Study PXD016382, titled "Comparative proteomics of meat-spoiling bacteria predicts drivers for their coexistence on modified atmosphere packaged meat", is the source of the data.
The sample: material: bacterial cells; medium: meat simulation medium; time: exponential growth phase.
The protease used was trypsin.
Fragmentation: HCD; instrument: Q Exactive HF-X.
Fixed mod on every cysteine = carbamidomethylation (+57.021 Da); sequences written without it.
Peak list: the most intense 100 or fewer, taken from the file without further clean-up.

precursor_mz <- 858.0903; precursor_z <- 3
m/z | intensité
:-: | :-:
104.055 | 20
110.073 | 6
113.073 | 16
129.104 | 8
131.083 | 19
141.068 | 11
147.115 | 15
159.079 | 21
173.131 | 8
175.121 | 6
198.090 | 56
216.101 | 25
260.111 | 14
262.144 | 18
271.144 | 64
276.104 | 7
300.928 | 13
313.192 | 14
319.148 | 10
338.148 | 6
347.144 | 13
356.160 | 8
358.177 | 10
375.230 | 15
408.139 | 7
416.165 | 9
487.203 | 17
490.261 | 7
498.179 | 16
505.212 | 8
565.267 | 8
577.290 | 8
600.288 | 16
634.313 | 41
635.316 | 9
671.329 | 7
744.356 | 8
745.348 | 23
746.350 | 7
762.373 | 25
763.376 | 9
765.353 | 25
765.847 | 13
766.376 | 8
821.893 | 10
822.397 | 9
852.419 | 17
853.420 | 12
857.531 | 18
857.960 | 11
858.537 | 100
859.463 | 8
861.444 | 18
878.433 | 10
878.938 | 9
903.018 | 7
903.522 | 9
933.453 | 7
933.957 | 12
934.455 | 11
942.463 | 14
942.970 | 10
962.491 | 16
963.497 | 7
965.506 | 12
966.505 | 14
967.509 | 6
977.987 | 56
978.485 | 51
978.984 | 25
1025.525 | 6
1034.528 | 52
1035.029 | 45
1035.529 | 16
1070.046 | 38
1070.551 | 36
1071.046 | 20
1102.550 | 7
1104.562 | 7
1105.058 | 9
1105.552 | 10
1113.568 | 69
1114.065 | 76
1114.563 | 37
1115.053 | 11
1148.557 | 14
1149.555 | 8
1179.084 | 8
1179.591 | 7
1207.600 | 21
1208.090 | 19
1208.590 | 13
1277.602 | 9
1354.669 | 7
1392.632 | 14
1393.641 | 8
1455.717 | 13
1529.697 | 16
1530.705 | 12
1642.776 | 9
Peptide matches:
1. GTGMSALAQILHDEGETVQGSDIDK	99%
PTMs: none
Calculated mass: 2571.2123 Da
Precursor mass error: +14.3 ppm
Intensity explained: 74%
Cleavages seen: 22 of 24
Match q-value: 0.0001
Organism: Brochothrix thermosphacta
Measured neutral mass: 2571.249 Da
Order taken from the database: G1-T2, G15-E16
Peak identities: immonium M = 104.055 | immonium H = 110.073 | y1-H2O = 129.104 | a2 = 131.083 | b2-H2O = 141.068 | y1 = 147.115 | b2 = 159.079 | b3-H2O = 198.090 | b3 = 216.101 | y2 = 262.144 | internal GMS = 276.104 | internal LAQ = 313.192 | a4 = 319.148 | b4 = 347.144 | y3 = 375.230 | b5-H2O = 416.165 | b6-H2O = 487.203 | y4 = 490.261 | b6 = 505.212 | y5 = 577.290 | b7-H2O = 600.288 | y6 = 634.313 | y6 13C = 635.316 | b8-H2O = 671.329 | y7-H2O = 744.356 | y7-NH3 = 745.348 | y7-NH3 13C = 746.350 | y7 = 762.373 | y7 13C = 763.376 | y14²⁺ = 765.353 | y15²⁺ = 821.893 | y15²⁺ 13C = 822.397 | precursor-NH3³⁺ = 852.419 | y8 = 861.444 | y16²⁺ = 878.433 | y16²⁺ 13C = 878.938 | y17-H2O²⁺ = 933.453 | y17-NH3²⁺ = 933.957 | y17-NH3²⁺ 13C = 934.455 | y17²⁺ = 942.463 | y17²⁺ 13C = 942.970 | y9 = 962.491 | y9 13C = 963.497 | y18²⁺ = 977.987 | y18²⁺ 13C = 978.485 | y18²⁺ 13C2 = 978.984 | y19-H2O²⁺ = 1025.525 | y19²⁺ = 1034.528 | y19²⁺ 13C = 1035.029 | y19²⁺ 13C2 = 1035.529 | y20²⁺ = 1070.046 | y20²⁺ 13C = 1070.551 | y20²⁺ 13C2 = 1071.046 | y21-H2O²⁺ = 1104.562 | y21-H2O²⁺ 13C = 1105.058 | y21-H2O²⁺ 13C2 = 1105.552 | y21²⁺ = 1113.568 | y21²⁺ 13C = 1114.065 | y21²⁺ 13C2 = 1114.563 | y11 = 1148.557 | y11 13C = 1149.555 | y22²⁺ = 1179.084 | y22²⁺ 13C = 1179.591 | y23²⁺ = 1207.600 | y12 = 1277.602 | y13 = 1392.632 | y13 13C = 1393.641 | y14 = 1529.697 | y14 13C = 1530.705 | y15 = 1642.776